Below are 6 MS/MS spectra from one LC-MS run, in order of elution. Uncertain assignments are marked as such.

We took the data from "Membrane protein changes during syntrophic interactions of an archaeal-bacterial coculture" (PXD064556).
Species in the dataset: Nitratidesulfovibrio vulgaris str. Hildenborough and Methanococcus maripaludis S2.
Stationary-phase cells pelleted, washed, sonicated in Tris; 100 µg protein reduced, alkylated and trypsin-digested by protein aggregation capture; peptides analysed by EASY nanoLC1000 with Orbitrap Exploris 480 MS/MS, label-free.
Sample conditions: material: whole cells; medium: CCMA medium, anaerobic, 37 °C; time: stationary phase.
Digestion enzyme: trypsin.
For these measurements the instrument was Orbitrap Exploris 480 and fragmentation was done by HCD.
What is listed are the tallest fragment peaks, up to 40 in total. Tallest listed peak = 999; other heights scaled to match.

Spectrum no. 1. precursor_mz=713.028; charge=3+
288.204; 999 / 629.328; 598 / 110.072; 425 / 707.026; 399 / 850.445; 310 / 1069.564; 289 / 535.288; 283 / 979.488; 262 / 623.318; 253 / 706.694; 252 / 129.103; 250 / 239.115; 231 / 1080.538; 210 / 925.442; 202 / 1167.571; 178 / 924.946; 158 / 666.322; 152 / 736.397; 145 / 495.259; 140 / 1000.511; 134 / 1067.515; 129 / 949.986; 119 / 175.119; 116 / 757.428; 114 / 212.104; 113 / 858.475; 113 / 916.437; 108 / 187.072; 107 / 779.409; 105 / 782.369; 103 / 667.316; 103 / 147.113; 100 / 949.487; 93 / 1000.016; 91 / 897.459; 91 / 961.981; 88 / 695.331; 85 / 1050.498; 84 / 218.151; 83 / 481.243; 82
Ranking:
* HTELNALSSNPNTKPEDIR with an M+1 precursor [0.85]
* HTELNALSSN(+0.98)PNTKPEDIR [0.10]
Modified residues: none
Calculated mass: 2135.0607 Da
Cleavages seen: 11 of 18
From protein: Zinc resistance-associated protein homolog (DVU_3384, Q725P0)
Protein positions: 78-96
Peak identities (top candidate): 110.072 -> immonium H, 175.119 -> y1, 212.104 -> internal-NP, 239.115 -> b2, 288.204 -> y2, 481.243 -> b4, 535.288 -> y9²⁺, 629.328 -> y5, 666.322 -> b6, 706.694 -> precursor-H2O³⁺, 707.026 -> precursor-NH3³⁺, 757.428 -> y6, 779.409 -> b7, 858.475 -> y7, 916.437 -> b17-NH3²⁺, 924.946 -> b17²⁺, 925.442 -> b17²⁺+i, 949.487 -> y17²⁺, 949.986 -> y17²⁺+i, 1000.016 -> y18²⁺, 1000.511 -> y18²⁺+i, 1050.498 -> b10-NH3, 1067.515 -> b10, 1069.564 -> y9

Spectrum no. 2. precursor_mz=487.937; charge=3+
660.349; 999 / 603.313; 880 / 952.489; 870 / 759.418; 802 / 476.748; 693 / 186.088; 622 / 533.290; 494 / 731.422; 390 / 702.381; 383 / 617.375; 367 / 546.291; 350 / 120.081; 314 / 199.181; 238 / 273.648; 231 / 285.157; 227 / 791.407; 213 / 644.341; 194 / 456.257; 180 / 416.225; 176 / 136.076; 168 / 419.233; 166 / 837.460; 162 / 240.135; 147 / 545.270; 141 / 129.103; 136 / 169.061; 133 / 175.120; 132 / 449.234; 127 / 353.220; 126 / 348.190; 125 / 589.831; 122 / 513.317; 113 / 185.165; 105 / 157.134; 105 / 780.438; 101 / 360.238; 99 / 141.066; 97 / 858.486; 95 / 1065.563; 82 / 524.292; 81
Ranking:
* RGEIFGVVGPTGSGK with an M+1 precursor [0.99]
Modified residues: none
Calculated mass: 1459.7783 Da
Cleavages seen: 7 of 14
From protein: ABC transporter ATPase subunit (MMP0272, Q6M0J8)
Protein positions: 28-42
Peak identities: 120.081 -> immonium F, 129.103 -> y1-H2O, 273.648 -> y6²⁺, 348.190 -> y4, 353.220 -> internal-VVGP, 449.234 -> y5, 456.257 -> b4, 546.291 -> y6, 644.341 -> y14-NH3²⁺, 660.349 -> b6, 702.381 -> y8, 731.422 -> a7, 759.418 -> b7, 858.486 -> b8

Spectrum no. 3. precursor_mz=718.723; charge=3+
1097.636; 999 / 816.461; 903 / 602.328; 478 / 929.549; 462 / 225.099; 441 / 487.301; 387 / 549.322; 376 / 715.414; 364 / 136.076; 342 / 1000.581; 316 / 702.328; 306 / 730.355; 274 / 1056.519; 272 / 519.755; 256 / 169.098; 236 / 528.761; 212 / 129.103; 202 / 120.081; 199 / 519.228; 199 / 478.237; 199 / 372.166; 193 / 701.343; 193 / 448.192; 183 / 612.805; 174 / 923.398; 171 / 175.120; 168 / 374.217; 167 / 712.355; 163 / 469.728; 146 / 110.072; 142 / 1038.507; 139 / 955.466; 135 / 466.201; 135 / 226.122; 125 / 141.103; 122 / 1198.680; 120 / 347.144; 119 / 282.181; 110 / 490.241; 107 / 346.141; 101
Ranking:
* SHFKETPQTPALTLDIGAAR with an M+1 precursor [0.99]
Modified residues: none
Calculated mass: 2152.1277 Da
Cleavages seen: 13 of 19
From protein: Uncharacterized protein (DVU_2556, Q728P7)
Protein positions: 2-21
Peak identities: 110.072 -> immonium H, 120.081 -> immonium F, 141.103 -> internal-PA-CO, 169.098 -> internal-PA, 175.120 -> y1, 225.099 -> b2, 226.122 -> internal-PQ, 282.181 -> internal-PAL, 372.166 -> b3, 374.217 -> y4, 469.728 -> b8-NH3²⁺, 478.237 -> b8²⁺, 487.301 -> y5, 519.755 -> b9-H2O²⁺, 528.761 -> b9²⁺, 549.322 -> y11²⁺, 602.328 -> y6, 612.805 -> b11²⁺, 715.414 -> y7, 730.355 -> b6, 816.461 -> y8, 929.549 -> y9, 955.466 -> b8, 1000.581 -> y10, 1038.507 -> b9-H2O, 1056.519 -> b9, 1097.636 -> y11, 1198.680 -> y12

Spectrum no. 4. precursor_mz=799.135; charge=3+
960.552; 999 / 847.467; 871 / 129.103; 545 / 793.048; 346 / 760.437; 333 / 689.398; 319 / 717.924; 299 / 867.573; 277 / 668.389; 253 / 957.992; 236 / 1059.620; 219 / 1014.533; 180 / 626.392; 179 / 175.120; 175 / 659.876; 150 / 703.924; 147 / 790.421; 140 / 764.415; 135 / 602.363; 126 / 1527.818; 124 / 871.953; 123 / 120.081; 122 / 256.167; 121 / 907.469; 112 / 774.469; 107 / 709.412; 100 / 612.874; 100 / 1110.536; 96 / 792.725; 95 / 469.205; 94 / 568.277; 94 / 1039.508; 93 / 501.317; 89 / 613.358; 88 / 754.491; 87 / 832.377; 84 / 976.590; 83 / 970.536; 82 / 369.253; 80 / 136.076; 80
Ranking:
* KAAELLKIPENQVLSASTGVIGR with an M+1 precursor [0.99]
Modified residues: none
Calculated mass: 2393.3642 Da
Cleavages seen: 11 of 22
From protein: Glutamate N-acetyltransferase (argJ, P62065)
Protein positions: 95-117
Peak identities: 175.120 -> y1, 469.205 -> internal-PENQ, 501.317 -> y5, 568.277 -> internal-PENQV, 602.363 -> y6, 626.392 -> b6, 659.876 -> b12-NH3²⁺, 668.389 -> b12²⁺, 689.398 -> y7, 709.412 -> b13-NH3²⁺, 717.924 -> b13²⁺, 754.491 -> b7, 760.437 -> y8, 764.415 -> y15²⁺, 774.469 -> b14²⁺, 847.467 -> y9, 867.573 -> b8, 960.552 -> y10, 1059.620 -> y11, 1527.818 -> y15

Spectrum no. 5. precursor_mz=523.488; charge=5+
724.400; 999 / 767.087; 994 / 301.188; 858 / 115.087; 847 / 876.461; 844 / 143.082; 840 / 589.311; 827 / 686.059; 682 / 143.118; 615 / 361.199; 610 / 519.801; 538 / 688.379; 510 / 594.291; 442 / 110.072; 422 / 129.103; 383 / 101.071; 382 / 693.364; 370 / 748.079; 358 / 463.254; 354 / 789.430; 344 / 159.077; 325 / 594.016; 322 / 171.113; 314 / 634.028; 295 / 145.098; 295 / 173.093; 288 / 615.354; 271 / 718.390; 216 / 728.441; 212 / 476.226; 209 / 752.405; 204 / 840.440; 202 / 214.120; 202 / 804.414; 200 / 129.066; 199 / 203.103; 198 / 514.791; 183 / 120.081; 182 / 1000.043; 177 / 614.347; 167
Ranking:
* AAATGADGVGLLRAE(+14.02)HMILGTGVHPGK [0.15]
* AAATGAD(+14.02)GVGLLRAEHMILGTGVHPGK [0.10]
* AAATGADGVGLLR(+14.02)AEHMILGTGVHPGK [0.10]
Peak identities (top candidate): 110.072 -> immonium H, 115.087 -> a2, 129.103 -> y1-H2O, 143.082 -> b2, 214.120 -> b3, 301.188 -> y3, 634.028 -> y18³⁺, 686.059 -> y20³⁺, 724.400 -> y21³⁺, 748.079 -> y22³⁺, 752.405 -> y8, 767.087 -> y23³⁺

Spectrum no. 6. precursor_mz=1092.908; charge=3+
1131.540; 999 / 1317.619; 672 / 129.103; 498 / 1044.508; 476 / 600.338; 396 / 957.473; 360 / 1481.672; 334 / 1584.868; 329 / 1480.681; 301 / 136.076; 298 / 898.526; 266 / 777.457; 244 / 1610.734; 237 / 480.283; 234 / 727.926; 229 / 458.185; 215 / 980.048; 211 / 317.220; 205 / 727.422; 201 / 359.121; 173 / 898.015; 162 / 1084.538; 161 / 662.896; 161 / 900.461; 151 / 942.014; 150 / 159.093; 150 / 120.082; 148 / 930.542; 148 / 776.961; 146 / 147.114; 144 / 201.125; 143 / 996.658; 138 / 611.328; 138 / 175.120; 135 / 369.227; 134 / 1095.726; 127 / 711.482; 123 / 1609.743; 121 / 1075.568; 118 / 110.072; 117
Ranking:
* EVKKILTALVNDEVLEYWSSGSTTMYGLK with an M+2 precursor [0.98]
Modified residues: none
Calculated mass: 3273.6843 Da
Cleavages seen: 17 of 28
From protein: Protein DsvD (dsvD, Q46582)
Protein positions: 38-66
Peak identities: 129.103 -> y1-H2O, 136.076 -> immonium Y, 147.114 -> y1, 159.093 -> immonium W, 201.125 -> a2, 317.220 -> y3, 359.121 -> internal-NDE, 480.283 -> y4, 611.328 -> y5, 662.896 -> b12²⁺, 711.482 -> b6, 727.422 -> b13²⁺, 727.926 -> b13²⁺+i, 776.961 -> b14²⁺, 777.457 -> b14²⁺+i, 898.015 -> b16²⁺, 900.461 -> y8, 957.473 -> y9, 996.658 -> b9, 1044.508 -> y10, 1095.726 -> b10, 1131.540 -> y11, 1317.619 -> y12, 1480.681 -> y13, 1481.672 -> y13+i, 1609.743 -> y14, 1610.734 -> y14+i